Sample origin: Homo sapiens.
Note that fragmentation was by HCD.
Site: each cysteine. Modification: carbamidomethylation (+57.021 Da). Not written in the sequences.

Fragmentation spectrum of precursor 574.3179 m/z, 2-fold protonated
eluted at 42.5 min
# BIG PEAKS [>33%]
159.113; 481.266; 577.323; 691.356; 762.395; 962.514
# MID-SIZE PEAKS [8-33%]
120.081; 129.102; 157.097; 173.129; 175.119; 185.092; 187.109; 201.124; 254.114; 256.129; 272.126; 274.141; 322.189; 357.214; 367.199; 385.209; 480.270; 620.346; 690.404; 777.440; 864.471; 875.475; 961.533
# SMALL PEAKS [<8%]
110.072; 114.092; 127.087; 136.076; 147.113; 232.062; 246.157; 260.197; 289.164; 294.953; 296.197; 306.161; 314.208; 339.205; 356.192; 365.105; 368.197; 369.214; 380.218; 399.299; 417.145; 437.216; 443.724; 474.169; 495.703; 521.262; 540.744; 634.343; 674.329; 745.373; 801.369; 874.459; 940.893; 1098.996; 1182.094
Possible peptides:
- SVPSSLPPHAR (prob. 0.99)
Modified residues: none
Calculated monoisotopic mass: 1146.6146 Da
Error: +5.8 ppm
Cleavages seen: 8 of 10
Organism: Homo sapiens
Observed mass: 1146.621 Da
Peak assignments: [(175.12, "y1"), (246.16, "y2"), (480.27, "y4"), (577.32, "y5"), (289.16, "y5++"), (690.40, "y6"), (777.44, "y7"), (864.47, "y8"), (961.53, "y9"), (481.27, "y9++"), (187.11, "b2"), (380.22, "y7-H2O++"), (159.11, "a2"), (157.10, "int(PS-CO)"), (173.13, "int(SL-CO)"), (185.09, "int(PS)"), (201.12, "int(SL)"), (254.11, "int(PSS-H2O)"), (272.13, "int(PSS)"), (385.21, "int(PSSL)"), (110.07, "immonium H")]